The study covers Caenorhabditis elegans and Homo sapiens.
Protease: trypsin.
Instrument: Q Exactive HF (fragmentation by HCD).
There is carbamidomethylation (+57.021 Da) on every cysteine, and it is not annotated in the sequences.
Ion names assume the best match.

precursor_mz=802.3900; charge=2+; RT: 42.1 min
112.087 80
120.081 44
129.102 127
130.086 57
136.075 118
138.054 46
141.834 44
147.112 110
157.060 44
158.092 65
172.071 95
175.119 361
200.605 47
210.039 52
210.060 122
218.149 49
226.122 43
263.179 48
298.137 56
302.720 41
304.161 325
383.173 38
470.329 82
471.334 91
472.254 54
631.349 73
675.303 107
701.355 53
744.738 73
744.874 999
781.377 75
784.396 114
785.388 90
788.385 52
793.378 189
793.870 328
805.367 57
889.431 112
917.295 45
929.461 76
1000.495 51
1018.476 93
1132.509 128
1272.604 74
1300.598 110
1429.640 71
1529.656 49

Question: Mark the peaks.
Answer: 175.119: y1 | 304.161: y2 | 675.303: y6 | 788.385: y7 | 889.431: y8 | 1018.476: y9 | 1132.509: y10 | 701.355: y12^2+ | 744.874: y13^2+ | 472.254: b4 | 929.461: b8 | 1000.495: b9 | 1300.598: b12 | 1429.640: b13 | 158.092: y1-NH3 | 298.137: b3-H2O | 1272.604: a12 | 793.378: parent-H2O^2+ | 793.870: parent-NH3^2+ | 172.071: internal GN | 112.087: R-NH3 immonium

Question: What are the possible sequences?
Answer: DSLRNETIAGNEER (99%)